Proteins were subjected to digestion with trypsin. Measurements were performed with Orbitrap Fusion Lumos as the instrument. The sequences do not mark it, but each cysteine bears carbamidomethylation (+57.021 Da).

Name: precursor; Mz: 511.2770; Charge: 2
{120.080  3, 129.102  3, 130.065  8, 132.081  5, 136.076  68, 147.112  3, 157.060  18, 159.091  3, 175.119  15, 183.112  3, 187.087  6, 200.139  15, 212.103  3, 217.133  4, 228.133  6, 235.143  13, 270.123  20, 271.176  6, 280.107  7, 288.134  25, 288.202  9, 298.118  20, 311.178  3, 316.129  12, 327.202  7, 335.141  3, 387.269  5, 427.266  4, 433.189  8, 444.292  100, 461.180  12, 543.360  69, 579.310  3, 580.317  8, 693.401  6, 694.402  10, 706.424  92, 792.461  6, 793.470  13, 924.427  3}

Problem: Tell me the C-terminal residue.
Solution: Arginine, R.

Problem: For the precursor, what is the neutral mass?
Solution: The neutral mass is 1020.539 Da, from (m/z − 1.00728) × 2.

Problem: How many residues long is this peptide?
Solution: 8 residues in total.

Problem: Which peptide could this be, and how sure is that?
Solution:
1. EWYVGVLR | 99%

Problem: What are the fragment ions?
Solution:
y1: 175.119
y2: 288.202
y3: 387.269
y4: 444.292
y5: 543.360
y6: 706.424
b2: 316.129
y2-NH3: 271.176
y4-NH3: 427.266
b2-H2O: 298.118
b3-H2O: 461.180
a2: 288.134
Y immonium: 136.076
W immonium: 159.091

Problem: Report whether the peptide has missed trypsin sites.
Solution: No missed cleavages.